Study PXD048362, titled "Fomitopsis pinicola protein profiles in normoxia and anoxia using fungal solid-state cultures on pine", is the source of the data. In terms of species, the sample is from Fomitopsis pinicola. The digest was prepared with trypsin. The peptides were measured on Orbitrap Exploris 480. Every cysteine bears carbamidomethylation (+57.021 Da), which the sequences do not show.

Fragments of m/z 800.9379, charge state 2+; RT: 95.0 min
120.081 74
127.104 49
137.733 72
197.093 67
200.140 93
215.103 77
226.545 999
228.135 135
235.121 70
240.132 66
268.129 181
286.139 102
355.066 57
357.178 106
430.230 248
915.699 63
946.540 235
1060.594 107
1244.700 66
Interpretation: NLEALNPDFVSLLR
ID confidence: 90%
Could also be: none found
Precursor error: -0.5 ppm
Backbone bonds with an ion: 3 of 13
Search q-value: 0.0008
Precursor neutral mass: 1599.861 Da
Peaks accounted for: 946.540 y8, 228.135 b2, 357.178 b3, 200.140 a2, 120.081 imm. F, 1244.700 y11